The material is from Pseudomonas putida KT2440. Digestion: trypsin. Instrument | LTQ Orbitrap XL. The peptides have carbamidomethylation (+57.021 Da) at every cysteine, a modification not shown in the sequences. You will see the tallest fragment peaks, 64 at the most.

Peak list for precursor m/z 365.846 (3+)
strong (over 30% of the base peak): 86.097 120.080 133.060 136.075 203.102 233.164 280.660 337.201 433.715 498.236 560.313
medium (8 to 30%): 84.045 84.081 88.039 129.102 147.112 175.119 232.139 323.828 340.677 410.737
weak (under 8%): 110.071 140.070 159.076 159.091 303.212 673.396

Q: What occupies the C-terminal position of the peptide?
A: R, arginine.

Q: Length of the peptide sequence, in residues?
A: Residue count: 9.

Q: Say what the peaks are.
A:
175.119: y1
303.212: y2
560.313: y5
280.660: y5^2+
673.396: y6
337.201: y6^2+
410.737: y7^2+
88.039: a1
84.045: imm. E-18
84.081: imm. K-17
86.097: imm. L/I
120.080: imm. F

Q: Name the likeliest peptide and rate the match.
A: DCFLGAEKR (0.99)

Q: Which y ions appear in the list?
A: y1, y2, y5, y6 and y7.